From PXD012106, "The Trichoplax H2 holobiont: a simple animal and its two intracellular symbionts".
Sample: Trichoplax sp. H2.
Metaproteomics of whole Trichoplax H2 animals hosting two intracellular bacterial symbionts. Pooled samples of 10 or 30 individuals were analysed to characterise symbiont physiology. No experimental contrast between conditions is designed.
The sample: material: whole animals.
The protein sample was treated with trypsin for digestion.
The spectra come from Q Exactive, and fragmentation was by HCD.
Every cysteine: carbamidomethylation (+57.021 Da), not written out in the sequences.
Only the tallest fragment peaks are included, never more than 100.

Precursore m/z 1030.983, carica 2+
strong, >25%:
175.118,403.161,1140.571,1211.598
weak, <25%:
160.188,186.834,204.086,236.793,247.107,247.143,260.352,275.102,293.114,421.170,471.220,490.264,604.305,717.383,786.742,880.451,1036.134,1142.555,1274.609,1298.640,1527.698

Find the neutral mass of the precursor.
From (m/z − 1.00728) × 2 we get 2059.951 Da.

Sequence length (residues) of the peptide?
The peptide has 17 residues.

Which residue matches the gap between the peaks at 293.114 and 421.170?
Measured gap 128.056 versus residue mass 128.059: a match to glutamine (Q).

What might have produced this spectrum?
EYQLNDSAPYYLNSIDR
How sure: firm
Next best: n/a

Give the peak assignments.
{"1140.57": "y(9)", "403.16": "b(3)-H2O", "175.12": "y(1)", "1211.60": "y(10)", "1298.64": "y(11)", "421.17": "b(3)", "275.10": "b(2)-H2O", "880.45": "y(7)", "490.26": "y(4)", "1527.70": "y(13)", "604.31": "y(5)", "471.22": "internal QLND", "717.38": "y(6)", "293.11": "b(2)"}

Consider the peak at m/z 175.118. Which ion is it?
m/z 175.118: y(1), the last residue (R), charge 1+.

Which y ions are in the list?
y1, y4, y5, y6, y7, y9, y10, y11 and y13.

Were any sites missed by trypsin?
Zero missed sites.